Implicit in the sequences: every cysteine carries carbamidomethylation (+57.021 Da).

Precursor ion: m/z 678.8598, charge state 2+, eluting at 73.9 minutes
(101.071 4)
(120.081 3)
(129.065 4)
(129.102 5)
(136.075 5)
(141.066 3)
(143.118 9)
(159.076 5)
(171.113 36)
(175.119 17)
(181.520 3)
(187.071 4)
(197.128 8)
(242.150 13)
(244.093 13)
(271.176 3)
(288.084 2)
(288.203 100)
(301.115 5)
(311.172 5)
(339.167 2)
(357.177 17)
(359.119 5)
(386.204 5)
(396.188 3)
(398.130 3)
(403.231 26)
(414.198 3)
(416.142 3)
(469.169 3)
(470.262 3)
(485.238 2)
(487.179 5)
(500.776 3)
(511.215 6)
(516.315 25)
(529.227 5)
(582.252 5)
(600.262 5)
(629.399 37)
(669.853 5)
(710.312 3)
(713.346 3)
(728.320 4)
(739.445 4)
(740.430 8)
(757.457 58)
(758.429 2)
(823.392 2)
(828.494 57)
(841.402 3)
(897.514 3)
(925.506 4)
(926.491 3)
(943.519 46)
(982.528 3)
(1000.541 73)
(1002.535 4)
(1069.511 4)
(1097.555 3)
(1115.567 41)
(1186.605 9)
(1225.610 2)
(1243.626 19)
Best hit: LGADGN(+0.98)AQLLDIR [confident, 99%]
Modified residues: deamidation on N6
Bonds covered: 12 of 12
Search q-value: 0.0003
Taxon: Pisum sativum
Precursor neutral mass: 1355.705 Da
Peak identities:
| m/z | ion |
|---|---|
| 288.20 | y2 |
| 1000.54 | y9 |
| 757.46 | y6 |
| 828.49 | y7 |
| 943.52 | y8 |
| 1115.57 | y10 |
| 629.40 | y5 |
| 171.11 | b2 |
| 403.23 | y3 |
| 516.32 | y4 |
| 1243.63 | y12 |
| 175.12 | y1 |
| 357.18 | b4 |
| 242.15 | b3 |
| 244.09 | internal GAD |
| 1186.61 | y11 |
| 143.12 | a2 |
| 740.43 | y6-NH3 |
| 511.22 | b6-H2O |
| 529.23 | b6 |
| 386.20 | y3-NH3 |
| 582.25 | b7-H2O |
| 359.12 | internal ADGN(+0.98) |
| 669.85 | parent-H2O²⁺ |
| 301.12 | internal GADG |
| 600.26 | b7 |
| 159.08 | internal AD-CO |
| 101.07 | Imm-Q |
| 187.07 | internal AD |
| 728.32 | b8 |
| 925.51 | y8-H2O |
| 739.45 | y6-H2O |
| 129.07 | internal GA |
| 1069.51 | b11 |
| 500.78 | y9²⁺ |
| 414.20 | b5 |
| 1097.56 | y10-H2O |
| 926.49 | y8-NH3 |
| 396.19 | b5-H2O |
| 841.40 | b9 |
| 982.53 | y9-H2O |
| 271.18 | y2-NH3 |
| 710.31 | b8-H2O |
| 470.26 | internal QLLD |
| 1225.61 | y12-H2O |
| 823.39 | b9-H2O |
| 288.08 | internal DGN(+0.98) |
| 339.17 | b4-H2O |

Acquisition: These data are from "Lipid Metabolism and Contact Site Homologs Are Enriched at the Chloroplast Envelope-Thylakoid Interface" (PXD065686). The sample under study is from Lathyrus oleraceus. Recorded for this sample: material: chloroplast membrane fraction; extract: sucrose gradient membrane fraction, in-gel tryptic digest. Protease: trypsin. The spectra were recorded on Orbitrap Eclipse.